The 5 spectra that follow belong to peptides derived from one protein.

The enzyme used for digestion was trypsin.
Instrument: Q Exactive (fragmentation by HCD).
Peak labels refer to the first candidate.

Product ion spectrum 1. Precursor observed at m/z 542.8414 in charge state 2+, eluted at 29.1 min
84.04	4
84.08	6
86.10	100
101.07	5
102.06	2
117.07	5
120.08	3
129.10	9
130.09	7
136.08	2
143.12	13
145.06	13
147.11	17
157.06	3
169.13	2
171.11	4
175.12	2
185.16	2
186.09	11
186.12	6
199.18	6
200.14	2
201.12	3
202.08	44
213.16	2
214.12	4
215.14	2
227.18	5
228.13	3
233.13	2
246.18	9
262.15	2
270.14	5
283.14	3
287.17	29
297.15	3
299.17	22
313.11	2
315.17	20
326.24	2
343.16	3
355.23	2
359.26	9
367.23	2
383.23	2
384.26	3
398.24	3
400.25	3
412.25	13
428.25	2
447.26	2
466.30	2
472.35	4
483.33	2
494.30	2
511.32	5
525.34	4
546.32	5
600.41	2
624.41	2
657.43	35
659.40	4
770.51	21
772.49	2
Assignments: 147.11 [y1 +K], 246.18 [y2 +V], 359.26 [y3 +L], 472.35 [y4 +I], 600.41 [y5 +Q], 657.43 [y6 +G], 770.51 [y7 +I], 145.06 [b2 +SG], 202.08 [b3 +G], 315.17 [b4 +L], 428.25 [b5 +I], 129.10 [y1-H2O], 130.09 [y1-NH3], 297.15 [b4-H2O], 117.07 [a2], 287.17 [a4], 400.25 [a5], 143.12 [internal GL-CO], 171.11 [internal GL], 185.16 [internal LV-CO], 186.09 [internal GQ], 199.18 [internal LI-CO], 213.16 [internal LV], 227.18 [internal LI], 228.13 [internal GGL], 299.17 [internal IGQ], 326.24 [internal ILV], 355.23 [internal QIL], 412.25 [internal LIGQ], 84.04 [imm. Q-NH3], 84.08 [imm. K-NH3], 86.10 [imm. L/I], 101.07 [imm. Q]
Rank 1: SGGLIGQILVK - 99%

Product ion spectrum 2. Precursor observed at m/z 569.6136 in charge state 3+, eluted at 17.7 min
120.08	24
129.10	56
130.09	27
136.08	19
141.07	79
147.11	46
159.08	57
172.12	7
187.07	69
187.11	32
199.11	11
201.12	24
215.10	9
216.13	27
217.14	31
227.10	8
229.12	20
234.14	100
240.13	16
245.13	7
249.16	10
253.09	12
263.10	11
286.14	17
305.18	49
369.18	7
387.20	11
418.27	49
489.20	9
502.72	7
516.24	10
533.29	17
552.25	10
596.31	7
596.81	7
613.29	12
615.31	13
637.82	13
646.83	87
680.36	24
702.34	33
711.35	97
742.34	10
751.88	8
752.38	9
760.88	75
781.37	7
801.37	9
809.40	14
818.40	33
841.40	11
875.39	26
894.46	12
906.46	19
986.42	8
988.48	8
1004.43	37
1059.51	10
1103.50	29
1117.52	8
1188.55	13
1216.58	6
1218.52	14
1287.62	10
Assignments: 147.11 [y1 +K], 234.14 [y2 +S], 305.18 [y3 +A], 418.27 [y4 +L], 533.29 [y5 +D], 680.36 [y6 +F], 809.40 [y7 +E], 906.46 [y8 +P], 596.31 [y10(2+) +RE], 646.83 [y11(2+) +T], 711.35 [y12(2+) +E], 760.88 [y13(2+) +V], 818.40 [y14(2+) +D], 187.07 [b2 +AD], 286.14 [b3 +V], 801.37 [b7], 129.10 [y1-H2O], 130.09 [y1-NH3], 216.13 [y2-H2O], 201.12 [y4-NH3(2+)], 637.82 [y11-H2O(2+)], 702.34 [y12-H2O(2+)], 751.88 [y13-H2O(2+)], 159.08 [a2], 187.11 [internal DV-CO], 199.11 [internal EP-CO], 215.10 [internal DV], 227.10 [internal EP], 229.12 [internal VE], 263.10 [internal FD], 387.20 [internal ETR], 489.20 [internal PEFD], 516.24 [internal ETRE], 120.08 [imm. F], 596.81 [y10(2+) M+1], 752.38 [y13-H2O(2+) M+1]
Rank 1: ADVETREPEFDLASK - 99%

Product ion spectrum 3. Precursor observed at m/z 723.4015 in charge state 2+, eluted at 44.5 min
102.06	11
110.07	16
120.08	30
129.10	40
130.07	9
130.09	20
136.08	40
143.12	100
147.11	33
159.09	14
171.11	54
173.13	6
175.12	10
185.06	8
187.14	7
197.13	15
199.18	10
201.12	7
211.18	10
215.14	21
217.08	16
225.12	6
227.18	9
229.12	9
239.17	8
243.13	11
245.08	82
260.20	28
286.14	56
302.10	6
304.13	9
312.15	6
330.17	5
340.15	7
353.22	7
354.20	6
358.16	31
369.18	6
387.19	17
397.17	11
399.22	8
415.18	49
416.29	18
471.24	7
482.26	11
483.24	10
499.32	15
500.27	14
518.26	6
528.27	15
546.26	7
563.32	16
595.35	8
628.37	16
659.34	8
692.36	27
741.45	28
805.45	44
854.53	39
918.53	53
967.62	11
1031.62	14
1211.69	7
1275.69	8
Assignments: 147.11 [y1 +K], 260.20 [y2 +L], 416.29 [y4 +GV], 563.32 [y5 +M(+15.99)], 692.36 [y6 +E], 805.45 [y7 +L], 918.53 [y8 +L], 1031.62 [y9 +I], 1275.69 [y11 +DE], 171.11 [b2 +GI], 286.14 [b3 +D], 415.18 [b4 +E], 528.27 [b5 +I], 129.10 [y1-H2O], 130.09 [y1-NH3], 499.32 [y5-CH4SO], 628.37 [y6-CH4SO], 741.45 [y7-CH4SO], 854.53 [y8-CH4SO], 967.62 [y9-CH4SO], 1211.69 [y11-CH4SO], 397.17 [b4-H2O], 143.12 [a2], 387.19 [a4], 500.27 [a5], 199.18 [internal IL-CO], 201.12 [internal ID-CO], 215.14 [internal EI-CO], 217.08 [internal DE-CO], 225.12 [internal EI-H2O], 227.18 [internal IL], 229.12 [internal ID], 243.13 [internal EI], 245.08 [internal DE], 304.13 [internal M(+15.99)GV], 340.15 [internal IDE-H2O], 358.16 [internal IDE], 471.24 [internal IDEI], 102.06 [imm. E]
Rank 1: GIDEILLEM(+15.99)GVLK - 99%

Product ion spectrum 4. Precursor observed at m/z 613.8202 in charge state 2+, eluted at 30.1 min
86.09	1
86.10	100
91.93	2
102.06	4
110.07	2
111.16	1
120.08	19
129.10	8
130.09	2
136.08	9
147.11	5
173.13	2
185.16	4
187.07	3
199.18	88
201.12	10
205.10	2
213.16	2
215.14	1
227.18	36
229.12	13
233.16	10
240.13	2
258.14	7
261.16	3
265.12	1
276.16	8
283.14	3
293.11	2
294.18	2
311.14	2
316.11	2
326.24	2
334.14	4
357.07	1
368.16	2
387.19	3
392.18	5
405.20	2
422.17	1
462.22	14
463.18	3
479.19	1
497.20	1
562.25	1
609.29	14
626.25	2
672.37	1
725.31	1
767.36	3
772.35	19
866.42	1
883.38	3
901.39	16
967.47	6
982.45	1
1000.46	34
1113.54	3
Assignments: 147.11 [y1 +K], 276.16 [y2 +E], 405.20 [y3 +E], 462.22 [y4 +G], 609.29 [y5 +F], 772.35 [y6 +Y], 901.39 [y7 +E], 1000.46 [y8 +V], 1113.54 [y9 +I], 227.18 [b2 +LI], 326.24 [b3 +V], 129.10 [y1-H2O], 130.09 [y1-NH3], 258.14 [y2-H2O], 387.19 [y3-H2O], 883.38 [y7-H2O], 982.45 [y8-H2O], 199.18 [a2], 185.16 [internal IV-CO], 187.07 [internal GE], 201.12 [internal VE-CO], 205.10 [internal FG], 213.16 [internal IV], 229.12 [internal VE], 265.12 [internal EY-CO], 283.14 [internal YF-CO], 293.11 [internal EY], 311.14 [internal YF], 316.11 [internal GEE], 334.14 [internal FGE], 368.16 [internal YFG], 392.18 [internal VEY], 463.18 [internal FGEE], 497.20 [internal EYFG], 86.10 [imm. L/I], 102.06 [imm. E], 120.08 [imm. F], 136.08 [imm. Y]
Rank 1: LIVEYFGEEK - 99%

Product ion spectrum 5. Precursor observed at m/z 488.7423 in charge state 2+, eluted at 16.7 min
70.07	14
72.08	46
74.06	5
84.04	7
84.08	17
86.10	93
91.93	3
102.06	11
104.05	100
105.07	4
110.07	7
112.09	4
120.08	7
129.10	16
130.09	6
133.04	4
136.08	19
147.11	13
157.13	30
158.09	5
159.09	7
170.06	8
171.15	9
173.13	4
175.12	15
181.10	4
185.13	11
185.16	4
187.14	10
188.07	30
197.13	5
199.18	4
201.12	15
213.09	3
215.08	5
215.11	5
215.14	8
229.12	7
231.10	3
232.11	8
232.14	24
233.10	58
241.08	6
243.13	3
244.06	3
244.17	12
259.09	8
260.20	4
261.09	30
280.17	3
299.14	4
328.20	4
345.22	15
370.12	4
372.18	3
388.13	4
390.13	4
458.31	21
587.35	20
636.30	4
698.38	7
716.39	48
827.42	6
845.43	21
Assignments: 175.12 [y1 +R], 232.14 [y2 +G], 345.22 [y3 +L], 458.31 [y4 +L], 587.35 [y5 +E], 716.39 [y6 +E], 845.43 [y7 +E], 261.09 [b2 +ME], 390.13 [b3 +E], 158.09 [y1-NH3], 215.11 [y2-NH3], 328.20 [y3-NH3], 698.38 [y6-H2O], 827.42 [y7-H2O], 233.10 [a2], 215.14 [internal EL-CO], 231.10 [internal EE-CO], 241.08 [internal EE-H2O], 243.13 [internal EL], 259.09 [internal EE], 370.12 [internal EEE-H2O], 372.18 [internal EEL], 388.13 [internal EEE], 84.04 [imm. E-H2O], 86.10 [imm. L/I], 102.06 [imm. E], 104.05 [imm. M], 112.09 [imm. R-NH3]
Rank 1: MEEELLGR - 99%

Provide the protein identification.
Type II secretion system protein E (Cthe_1107, A3DEG0, Acetivibrio thermocellus).

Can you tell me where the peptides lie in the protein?
GIDEILLEMGVLK (8-20), LIVEYFGEEK (139-148), MEEELLGR (171-178), ADVETREPEFDLASK (186-200), SGGLIGQILVK (242-252).

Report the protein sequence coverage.
That is 57 of 787 residues, so 7%.